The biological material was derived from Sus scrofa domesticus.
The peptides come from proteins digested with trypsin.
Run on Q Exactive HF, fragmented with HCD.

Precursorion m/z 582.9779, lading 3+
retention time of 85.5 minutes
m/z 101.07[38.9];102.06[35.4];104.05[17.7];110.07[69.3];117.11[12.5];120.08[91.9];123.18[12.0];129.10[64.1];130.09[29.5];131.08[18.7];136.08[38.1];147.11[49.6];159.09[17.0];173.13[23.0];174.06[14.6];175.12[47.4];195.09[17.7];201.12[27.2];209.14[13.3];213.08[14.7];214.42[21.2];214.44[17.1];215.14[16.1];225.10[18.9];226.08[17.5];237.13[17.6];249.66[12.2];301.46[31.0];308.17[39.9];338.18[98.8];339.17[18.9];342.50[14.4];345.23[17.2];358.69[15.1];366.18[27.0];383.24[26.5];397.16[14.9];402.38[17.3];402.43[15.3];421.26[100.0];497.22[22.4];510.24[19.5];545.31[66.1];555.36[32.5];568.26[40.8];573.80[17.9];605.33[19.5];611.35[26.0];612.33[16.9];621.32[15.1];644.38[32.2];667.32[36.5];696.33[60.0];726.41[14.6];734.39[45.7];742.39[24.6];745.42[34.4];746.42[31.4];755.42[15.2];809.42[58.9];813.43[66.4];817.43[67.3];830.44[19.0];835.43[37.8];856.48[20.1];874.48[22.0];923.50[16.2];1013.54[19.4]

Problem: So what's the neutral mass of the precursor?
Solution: Result 1745.912 Da; calc: (m/z − 1.00728) × 3.

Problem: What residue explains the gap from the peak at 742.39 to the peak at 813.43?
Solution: The observed gap, 71.04, agrees with the residue mass of alanine (A), 71.04.

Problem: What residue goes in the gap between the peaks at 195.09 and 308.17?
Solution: The distance between the peaks is 113.08, which fits the residue mass of leucine or isoleucine (L/I), 113.08.

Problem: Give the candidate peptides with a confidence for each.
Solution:
- HGLLPSETVAMVEHVK (99%)

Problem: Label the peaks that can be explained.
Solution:
102.06	imm(E)
104.05	imm(M)
110.07	imm(H)
129.10	y1-H2O
130.09	y1-NH3
147.11	y1
195.09	b2
308.17	b3
358.69	b7-H2O²⁺
366.18	VEH internal
383.24	y3
421.26	b4
497.22	MVEH internal
605.33	b6
611.35	y5
734.39	b7
742.39	y6
813.43	y7
817.43	b8-H2O
835.43	b8
1013.54	y9